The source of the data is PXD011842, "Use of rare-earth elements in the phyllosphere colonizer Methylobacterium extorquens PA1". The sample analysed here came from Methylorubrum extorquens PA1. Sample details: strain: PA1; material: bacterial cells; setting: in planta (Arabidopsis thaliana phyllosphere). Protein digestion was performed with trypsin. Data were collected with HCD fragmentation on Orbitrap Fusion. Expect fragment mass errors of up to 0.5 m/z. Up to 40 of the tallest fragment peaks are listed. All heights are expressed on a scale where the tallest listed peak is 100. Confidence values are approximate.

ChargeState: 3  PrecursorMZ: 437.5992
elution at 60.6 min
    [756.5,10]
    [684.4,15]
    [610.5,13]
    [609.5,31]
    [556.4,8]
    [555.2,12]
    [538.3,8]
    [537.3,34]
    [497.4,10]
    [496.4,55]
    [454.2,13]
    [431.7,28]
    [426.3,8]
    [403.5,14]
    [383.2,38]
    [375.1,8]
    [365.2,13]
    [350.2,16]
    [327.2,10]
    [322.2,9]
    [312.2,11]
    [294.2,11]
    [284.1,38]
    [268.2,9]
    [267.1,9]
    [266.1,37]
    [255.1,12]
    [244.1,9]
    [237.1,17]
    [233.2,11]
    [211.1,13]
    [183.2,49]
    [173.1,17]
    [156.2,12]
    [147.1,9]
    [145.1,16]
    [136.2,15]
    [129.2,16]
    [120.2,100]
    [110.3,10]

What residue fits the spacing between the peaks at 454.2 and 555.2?
The peaks are 101.0 apart, matching threonine (T) with residue mass 101.0.

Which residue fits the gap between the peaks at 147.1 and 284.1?
A gap of 137.0 fits histidine (H), residue mass 137.1.

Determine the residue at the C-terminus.
K = lysine.

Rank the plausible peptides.
PITAATFILVHK
Chance of being right: 0.99

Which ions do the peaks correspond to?
120.2 is imm F; 147.1 is y1+; 183.2 is a2+; 211.1 is b2+; 266.1 is y2-H2O+; 284.1 is y2+; 294.2 is b3-H2O+; 312.2 is b3+; 365.2 is b4-H2O+ or y3-H2O+; 383.2 is y3+ or b4+; 431.7 is prec-H2O+++; 454.2 is b5+; 496.4 is y4+; 497.4 is y4+ iso1; 537.3 is b6-H2O+; 538.3 is b6-H2O+ iso1; 555.2 is b6+; 609.5 is y5+; 610.5 is y5+ iso1; 756.5 is y6+

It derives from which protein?
Phosphate-binding protein PstS (pstS, A0A2N9AIF1), residues 277 to 288 (not unique: other genes encoding it, 1).

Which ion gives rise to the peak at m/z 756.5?
m/z 756.5 corresponds to y6+, i.e. the last 6 residues (FILVHK), charge 1+.

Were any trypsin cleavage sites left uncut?
There are none.